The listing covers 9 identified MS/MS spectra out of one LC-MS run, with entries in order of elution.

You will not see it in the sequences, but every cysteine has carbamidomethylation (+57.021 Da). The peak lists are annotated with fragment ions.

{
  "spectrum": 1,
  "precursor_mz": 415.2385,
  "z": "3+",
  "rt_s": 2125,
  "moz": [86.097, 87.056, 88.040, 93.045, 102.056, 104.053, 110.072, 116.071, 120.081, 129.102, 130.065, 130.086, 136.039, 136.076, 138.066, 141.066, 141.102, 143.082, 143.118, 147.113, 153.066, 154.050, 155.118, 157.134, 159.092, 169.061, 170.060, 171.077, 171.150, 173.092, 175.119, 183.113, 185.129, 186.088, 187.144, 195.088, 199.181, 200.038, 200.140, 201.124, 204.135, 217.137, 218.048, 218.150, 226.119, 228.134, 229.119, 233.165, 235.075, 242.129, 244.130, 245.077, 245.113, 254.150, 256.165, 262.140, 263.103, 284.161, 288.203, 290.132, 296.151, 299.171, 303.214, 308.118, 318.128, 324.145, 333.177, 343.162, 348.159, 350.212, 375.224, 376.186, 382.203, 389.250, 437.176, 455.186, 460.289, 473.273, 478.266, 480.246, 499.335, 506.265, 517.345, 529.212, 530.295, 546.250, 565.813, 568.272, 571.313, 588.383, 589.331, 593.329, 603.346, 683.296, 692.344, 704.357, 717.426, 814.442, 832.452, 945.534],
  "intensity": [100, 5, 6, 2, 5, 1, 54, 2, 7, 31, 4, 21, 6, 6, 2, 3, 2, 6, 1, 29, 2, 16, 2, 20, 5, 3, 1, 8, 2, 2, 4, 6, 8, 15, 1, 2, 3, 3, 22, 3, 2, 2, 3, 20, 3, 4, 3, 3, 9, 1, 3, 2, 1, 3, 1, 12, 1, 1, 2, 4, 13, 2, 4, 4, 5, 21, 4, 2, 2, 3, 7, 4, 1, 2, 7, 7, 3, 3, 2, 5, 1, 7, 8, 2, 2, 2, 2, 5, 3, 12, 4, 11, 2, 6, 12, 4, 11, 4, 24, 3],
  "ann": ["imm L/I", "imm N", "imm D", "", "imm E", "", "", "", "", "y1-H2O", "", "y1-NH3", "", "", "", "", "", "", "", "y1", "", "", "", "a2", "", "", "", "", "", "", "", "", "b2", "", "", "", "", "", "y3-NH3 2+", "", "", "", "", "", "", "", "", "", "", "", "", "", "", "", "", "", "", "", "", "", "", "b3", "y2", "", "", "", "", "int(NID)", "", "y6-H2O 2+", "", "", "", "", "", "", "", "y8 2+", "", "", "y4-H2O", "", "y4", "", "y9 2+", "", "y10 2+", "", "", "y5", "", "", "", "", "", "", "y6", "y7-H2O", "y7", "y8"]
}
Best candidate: LANIDEATLRK 99%
PTMs: none
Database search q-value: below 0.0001

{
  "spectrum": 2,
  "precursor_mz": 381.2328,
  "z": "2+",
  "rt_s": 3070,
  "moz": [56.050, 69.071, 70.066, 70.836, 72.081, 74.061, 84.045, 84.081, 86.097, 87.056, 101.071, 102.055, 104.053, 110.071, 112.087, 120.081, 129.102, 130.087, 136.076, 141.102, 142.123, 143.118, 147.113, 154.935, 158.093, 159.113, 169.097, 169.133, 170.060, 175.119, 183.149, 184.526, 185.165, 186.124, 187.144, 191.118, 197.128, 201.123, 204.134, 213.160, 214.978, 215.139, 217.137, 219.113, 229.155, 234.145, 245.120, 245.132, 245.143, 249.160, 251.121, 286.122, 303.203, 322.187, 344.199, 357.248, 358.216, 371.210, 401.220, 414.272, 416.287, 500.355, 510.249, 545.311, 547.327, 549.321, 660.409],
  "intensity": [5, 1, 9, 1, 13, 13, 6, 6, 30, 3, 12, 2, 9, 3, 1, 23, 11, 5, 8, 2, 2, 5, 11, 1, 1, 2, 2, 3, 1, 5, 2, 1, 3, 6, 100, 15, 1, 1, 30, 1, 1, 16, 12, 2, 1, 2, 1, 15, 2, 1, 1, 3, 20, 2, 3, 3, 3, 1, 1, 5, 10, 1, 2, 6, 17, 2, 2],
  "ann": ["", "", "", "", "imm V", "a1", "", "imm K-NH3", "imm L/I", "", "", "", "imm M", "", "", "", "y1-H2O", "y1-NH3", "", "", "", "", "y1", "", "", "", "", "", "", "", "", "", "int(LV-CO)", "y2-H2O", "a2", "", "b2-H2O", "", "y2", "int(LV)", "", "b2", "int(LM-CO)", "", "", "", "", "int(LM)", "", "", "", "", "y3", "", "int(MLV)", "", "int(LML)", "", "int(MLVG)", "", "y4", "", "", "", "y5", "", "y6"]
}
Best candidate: TLMLVGK 99%
PTMs: none
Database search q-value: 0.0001

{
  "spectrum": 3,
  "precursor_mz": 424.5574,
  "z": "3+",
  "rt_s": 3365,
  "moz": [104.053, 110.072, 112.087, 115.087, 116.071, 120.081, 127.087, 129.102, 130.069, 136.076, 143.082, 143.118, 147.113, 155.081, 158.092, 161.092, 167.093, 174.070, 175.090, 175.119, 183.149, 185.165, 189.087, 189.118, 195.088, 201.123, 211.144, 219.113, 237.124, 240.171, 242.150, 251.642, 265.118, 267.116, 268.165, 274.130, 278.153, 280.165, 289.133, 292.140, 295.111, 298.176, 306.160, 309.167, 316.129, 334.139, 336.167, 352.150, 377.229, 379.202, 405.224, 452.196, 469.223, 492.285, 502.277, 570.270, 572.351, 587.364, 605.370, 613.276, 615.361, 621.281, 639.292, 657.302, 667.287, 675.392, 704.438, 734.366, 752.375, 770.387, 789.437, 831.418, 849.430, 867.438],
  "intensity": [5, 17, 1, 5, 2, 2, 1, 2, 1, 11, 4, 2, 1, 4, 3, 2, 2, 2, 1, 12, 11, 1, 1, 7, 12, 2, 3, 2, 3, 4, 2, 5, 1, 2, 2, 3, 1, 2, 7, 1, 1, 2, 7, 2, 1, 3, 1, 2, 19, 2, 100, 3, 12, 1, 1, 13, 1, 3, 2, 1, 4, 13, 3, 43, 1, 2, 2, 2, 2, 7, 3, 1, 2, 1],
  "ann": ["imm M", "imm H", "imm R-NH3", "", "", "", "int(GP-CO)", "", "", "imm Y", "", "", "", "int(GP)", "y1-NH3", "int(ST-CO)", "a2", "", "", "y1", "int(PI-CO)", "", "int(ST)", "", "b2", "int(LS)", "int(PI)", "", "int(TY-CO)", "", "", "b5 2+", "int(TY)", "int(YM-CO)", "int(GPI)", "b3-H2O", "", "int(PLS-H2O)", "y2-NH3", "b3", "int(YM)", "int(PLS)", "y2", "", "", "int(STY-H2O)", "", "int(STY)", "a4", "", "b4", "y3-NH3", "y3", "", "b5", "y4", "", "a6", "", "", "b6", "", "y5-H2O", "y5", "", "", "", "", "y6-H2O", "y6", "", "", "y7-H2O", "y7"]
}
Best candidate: HGPIPLSTYMR 99%
PTMs: none
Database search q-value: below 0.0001

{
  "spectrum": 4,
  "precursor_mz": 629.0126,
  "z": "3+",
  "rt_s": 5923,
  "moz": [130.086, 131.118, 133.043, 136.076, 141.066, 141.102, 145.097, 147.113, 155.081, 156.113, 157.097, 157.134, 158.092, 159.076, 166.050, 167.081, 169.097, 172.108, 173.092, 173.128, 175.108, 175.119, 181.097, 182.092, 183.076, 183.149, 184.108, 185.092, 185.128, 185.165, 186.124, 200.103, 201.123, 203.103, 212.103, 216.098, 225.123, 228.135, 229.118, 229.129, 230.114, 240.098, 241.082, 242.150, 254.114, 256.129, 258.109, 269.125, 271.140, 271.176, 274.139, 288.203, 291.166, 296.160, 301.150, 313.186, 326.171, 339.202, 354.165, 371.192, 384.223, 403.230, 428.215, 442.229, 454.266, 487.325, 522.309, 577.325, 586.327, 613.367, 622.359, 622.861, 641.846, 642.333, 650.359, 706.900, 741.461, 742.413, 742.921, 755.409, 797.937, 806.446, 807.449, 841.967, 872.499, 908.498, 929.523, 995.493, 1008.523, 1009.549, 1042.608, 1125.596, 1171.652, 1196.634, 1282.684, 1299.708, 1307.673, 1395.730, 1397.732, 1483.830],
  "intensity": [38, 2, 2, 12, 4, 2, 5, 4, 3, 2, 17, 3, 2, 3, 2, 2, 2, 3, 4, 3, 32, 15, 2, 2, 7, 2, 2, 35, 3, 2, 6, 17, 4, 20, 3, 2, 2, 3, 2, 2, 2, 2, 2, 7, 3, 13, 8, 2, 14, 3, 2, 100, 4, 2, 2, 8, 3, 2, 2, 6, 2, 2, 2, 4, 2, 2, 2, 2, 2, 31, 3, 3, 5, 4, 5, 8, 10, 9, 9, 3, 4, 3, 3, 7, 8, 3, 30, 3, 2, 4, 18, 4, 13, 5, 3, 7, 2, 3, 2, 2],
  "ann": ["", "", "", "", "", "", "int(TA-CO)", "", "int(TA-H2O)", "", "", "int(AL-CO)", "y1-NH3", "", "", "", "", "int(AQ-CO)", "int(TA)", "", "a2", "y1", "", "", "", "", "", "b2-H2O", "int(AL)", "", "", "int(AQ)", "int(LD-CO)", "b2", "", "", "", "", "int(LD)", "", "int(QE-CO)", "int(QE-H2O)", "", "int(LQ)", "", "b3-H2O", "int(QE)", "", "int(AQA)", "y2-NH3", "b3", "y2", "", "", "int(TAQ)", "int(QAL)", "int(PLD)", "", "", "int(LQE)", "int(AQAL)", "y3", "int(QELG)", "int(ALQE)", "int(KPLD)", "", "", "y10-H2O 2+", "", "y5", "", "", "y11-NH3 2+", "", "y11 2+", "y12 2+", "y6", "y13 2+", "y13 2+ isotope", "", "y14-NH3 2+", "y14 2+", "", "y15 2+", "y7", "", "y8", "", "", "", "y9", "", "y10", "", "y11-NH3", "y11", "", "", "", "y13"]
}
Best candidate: TTAQALQELGMKPLDLR 99%
PTMs: none
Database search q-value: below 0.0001

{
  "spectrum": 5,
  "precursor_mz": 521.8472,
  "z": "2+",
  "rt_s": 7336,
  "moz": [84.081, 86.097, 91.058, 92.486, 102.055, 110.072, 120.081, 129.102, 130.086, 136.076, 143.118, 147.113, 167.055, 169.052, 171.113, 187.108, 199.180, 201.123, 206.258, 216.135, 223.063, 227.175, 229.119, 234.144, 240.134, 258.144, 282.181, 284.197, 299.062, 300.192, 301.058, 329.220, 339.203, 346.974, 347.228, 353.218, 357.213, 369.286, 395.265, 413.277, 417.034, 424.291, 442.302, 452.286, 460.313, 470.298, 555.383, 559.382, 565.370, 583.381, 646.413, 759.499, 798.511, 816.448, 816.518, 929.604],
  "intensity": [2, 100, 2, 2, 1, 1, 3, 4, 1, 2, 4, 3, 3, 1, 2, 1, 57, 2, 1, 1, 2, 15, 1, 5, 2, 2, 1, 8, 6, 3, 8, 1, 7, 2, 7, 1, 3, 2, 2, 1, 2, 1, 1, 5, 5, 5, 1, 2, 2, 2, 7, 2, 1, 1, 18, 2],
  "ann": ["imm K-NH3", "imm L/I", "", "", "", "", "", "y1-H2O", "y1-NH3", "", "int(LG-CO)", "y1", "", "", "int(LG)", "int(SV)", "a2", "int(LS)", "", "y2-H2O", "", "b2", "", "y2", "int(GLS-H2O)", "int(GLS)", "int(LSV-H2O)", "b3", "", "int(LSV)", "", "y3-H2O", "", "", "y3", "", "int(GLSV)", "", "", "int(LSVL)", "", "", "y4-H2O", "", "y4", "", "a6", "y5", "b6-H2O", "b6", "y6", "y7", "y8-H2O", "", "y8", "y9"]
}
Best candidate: LLGLSVLLSK 99%
PTMs: none
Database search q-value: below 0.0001

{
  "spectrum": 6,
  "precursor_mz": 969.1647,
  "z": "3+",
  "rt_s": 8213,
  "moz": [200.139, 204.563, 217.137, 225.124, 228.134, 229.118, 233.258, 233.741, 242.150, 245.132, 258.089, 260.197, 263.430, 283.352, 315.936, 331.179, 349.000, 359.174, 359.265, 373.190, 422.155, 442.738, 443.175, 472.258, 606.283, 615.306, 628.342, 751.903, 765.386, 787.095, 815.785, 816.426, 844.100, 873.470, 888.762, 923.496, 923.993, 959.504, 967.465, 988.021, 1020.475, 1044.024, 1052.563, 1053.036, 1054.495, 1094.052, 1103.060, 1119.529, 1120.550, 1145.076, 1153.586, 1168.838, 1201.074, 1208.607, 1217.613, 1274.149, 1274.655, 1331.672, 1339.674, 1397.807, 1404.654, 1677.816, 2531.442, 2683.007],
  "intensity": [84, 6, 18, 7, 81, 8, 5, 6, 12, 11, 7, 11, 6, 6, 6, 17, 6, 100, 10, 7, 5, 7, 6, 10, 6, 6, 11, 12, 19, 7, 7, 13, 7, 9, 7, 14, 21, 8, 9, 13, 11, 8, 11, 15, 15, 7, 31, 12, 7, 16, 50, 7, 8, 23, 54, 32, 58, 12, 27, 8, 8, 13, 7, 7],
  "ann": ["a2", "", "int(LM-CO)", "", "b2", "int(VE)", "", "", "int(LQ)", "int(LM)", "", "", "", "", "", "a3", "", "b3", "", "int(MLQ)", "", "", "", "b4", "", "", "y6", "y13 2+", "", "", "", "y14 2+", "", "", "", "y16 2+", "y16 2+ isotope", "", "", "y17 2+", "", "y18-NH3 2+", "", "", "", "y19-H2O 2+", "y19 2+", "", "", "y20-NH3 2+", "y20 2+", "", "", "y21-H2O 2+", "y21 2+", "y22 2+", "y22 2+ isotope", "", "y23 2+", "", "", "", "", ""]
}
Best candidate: NLMLQTTEETIEKEFNSLRPGAVER 90%
PTMs: none
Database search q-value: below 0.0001

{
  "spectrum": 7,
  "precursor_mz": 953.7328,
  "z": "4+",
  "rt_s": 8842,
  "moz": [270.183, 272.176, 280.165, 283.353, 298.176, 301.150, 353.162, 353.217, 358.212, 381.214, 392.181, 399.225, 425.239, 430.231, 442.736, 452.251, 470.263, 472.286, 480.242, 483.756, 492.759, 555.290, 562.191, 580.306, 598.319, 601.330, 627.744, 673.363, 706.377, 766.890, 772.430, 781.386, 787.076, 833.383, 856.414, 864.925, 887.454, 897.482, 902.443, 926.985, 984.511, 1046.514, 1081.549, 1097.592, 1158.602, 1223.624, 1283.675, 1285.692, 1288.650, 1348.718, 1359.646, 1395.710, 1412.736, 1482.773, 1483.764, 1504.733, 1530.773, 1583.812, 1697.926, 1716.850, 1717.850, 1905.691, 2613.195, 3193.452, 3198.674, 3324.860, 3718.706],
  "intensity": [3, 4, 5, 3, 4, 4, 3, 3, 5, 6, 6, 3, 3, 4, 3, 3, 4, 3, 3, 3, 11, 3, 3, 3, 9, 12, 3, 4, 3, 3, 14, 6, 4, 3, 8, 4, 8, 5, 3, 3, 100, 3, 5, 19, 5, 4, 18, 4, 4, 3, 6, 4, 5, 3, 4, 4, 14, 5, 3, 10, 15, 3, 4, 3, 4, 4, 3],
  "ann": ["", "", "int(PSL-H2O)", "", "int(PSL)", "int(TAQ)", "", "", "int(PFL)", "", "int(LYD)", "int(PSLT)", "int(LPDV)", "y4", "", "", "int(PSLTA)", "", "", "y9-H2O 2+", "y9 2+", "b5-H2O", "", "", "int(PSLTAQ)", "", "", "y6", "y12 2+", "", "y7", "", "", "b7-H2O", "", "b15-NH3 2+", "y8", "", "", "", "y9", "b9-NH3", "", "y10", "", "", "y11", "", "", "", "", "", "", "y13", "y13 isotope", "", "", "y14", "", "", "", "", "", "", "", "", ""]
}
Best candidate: NTPFLYDLVMTHALEWPSLTAQWLPDVSRPEGK 90%
PTMs: none
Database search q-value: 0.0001

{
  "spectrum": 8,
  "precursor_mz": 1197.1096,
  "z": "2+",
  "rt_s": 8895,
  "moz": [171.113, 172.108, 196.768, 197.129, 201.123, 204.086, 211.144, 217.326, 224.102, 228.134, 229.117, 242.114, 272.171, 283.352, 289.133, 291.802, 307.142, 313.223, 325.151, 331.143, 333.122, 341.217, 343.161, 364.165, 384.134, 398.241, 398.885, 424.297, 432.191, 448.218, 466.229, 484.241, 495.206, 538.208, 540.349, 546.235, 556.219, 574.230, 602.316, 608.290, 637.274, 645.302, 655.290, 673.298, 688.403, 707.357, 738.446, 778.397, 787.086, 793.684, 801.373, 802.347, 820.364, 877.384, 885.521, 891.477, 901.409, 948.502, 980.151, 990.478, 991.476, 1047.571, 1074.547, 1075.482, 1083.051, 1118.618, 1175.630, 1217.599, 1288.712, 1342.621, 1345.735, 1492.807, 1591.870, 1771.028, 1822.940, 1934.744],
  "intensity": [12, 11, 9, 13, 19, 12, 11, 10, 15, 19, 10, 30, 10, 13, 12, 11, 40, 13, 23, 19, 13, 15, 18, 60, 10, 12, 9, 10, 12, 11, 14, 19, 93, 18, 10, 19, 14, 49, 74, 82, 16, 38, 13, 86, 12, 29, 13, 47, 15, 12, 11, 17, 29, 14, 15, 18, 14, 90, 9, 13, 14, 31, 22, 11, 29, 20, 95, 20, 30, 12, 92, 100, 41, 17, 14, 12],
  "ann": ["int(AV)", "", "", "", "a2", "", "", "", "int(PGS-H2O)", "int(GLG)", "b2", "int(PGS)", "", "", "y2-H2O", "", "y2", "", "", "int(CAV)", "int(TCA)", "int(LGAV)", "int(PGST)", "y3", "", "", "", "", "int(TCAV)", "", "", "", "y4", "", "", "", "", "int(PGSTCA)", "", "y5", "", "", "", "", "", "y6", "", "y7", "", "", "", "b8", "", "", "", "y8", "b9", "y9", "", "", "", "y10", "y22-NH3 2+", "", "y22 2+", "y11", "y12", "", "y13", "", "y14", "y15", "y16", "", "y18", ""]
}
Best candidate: VEPGSTCAVFGLGAVGLAVIMGCK 95%
PTMs: only the fixed ones
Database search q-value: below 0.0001

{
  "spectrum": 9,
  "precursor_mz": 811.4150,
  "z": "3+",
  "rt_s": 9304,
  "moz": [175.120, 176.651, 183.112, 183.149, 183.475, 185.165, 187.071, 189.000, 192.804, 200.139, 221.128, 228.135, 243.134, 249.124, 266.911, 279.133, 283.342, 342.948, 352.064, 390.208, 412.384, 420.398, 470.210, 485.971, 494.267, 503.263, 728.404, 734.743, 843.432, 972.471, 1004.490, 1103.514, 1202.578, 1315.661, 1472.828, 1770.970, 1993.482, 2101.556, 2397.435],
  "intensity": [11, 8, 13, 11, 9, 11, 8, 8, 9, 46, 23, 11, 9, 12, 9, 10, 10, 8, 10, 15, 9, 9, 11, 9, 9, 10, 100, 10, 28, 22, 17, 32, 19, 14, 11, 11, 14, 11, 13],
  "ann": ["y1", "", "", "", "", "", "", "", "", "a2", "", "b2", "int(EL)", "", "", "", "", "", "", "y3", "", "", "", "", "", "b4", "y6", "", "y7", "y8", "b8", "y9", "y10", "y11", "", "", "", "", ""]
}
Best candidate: NIFQMLQELLVMEDPLQSQR 99%
PTMs: none
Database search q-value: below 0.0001

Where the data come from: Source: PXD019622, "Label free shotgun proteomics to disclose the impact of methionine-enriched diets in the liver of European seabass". The sample material stems from Dicentrarchus labrax. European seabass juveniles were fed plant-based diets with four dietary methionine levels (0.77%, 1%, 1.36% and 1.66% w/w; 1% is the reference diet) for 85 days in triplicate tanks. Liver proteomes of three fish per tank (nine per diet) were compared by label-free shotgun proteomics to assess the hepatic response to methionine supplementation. Liver protein extracted in urea/thiourea/CHAPS, 2-D cleanup, SP3 preparation, Trypsin/LysC digestion; nanoLC on 50 cm C18 EASY-Spray column coupled to Q Exactive, positive DDA top-10 HCD; TOP3 precursor-intensity label-free quantification. Sample conditions: material: liver; time: 85 days of feeding. Enzyme: trypsin. The mass spectrometer used for acquisition was Q Exactive.